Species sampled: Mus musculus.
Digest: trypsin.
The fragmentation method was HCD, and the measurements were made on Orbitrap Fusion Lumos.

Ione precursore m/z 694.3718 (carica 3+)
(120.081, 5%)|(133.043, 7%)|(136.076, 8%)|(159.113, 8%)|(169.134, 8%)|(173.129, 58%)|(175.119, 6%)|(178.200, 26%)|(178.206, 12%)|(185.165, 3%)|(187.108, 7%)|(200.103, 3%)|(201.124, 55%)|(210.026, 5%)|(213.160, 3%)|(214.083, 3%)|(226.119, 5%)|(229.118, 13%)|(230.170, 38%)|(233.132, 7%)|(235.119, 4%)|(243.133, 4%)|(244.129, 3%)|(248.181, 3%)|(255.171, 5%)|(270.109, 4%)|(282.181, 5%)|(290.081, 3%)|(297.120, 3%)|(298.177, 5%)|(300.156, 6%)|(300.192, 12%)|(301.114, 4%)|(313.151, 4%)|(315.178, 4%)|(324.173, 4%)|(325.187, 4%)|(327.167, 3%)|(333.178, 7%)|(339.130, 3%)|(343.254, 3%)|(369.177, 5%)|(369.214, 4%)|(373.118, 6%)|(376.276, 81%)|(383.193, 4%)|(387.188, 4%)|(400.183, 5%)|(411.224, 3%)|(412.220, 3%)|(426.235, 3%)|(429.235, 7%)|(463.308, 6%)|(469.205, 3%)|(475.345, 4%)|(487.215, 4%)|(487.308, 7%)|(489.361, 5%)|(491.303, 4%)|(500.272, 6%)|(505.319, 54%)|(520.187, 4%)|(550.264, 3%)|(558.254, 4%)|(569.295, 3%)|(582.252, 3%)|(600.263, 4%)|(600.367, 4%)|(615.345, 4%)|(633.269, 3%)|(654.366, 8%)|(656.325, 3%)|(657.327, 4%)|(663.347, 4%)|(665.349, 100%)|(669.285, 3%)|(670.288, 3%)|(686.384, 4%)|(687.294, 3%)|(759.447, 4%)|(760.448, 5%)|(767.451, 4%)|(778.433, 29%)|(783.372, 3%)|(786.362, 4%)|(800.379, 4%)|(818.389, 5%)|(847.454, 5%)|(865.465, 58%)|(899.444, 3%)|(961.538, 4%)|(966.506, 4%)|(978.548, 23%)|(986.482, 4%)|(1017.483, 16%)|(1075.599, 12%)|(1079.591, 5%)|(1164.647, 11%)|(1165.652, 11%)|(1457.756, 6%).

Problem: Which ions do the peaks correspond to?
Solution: y1 376.276, y2 505.319, y3 665.349, y3++ 333.178, y4 778.433, y5 865.465, y6 978.548, y8 1164.647, b2 201.124, b3 300.192, b4 429.235, b5 500.272, b9 818.389, y2-H2O 487.308, y3-H2O++ 324.173, y5-H2O 847.454, b3-H2O 282.181, b4-H2O 411.224, b6-H2O 569.295, b7-H2O 656.325, b9-H2O 800.379, b10-H2O 899.444, b11-H2O 986.482, a2 173.129, internal VS-CO 159.113, internal LV-CO 185.165, internal VS 187.108, internal LV 213.160, internal SGV-H2O 226.119, internal VE 229.118, internal SGV 244.129, internal C(cam)E 290.081, internal VEA 300.156, internal VEAS 387.188, imm. C(cam) 133.043, cleaved tag 230.170, y8 13C 1165.652

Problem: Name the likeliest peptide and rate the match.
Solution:
1) SLVEASSSGVSVLSLC(cam)EK(tmt), 99%

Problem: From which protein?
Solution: Proliferation-associated protein 2G4 (Pa2g4, P50580), residues 34 to 51.

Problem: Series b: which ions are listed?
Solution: b2, b3, b4, b5 and b9.

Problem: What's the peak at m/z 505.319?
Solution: The peak at m/z 505.319 is the ion y2, which here means the last 2 residues (EK), charge 1+.

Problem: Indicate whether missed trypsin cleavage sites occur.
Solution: It has none.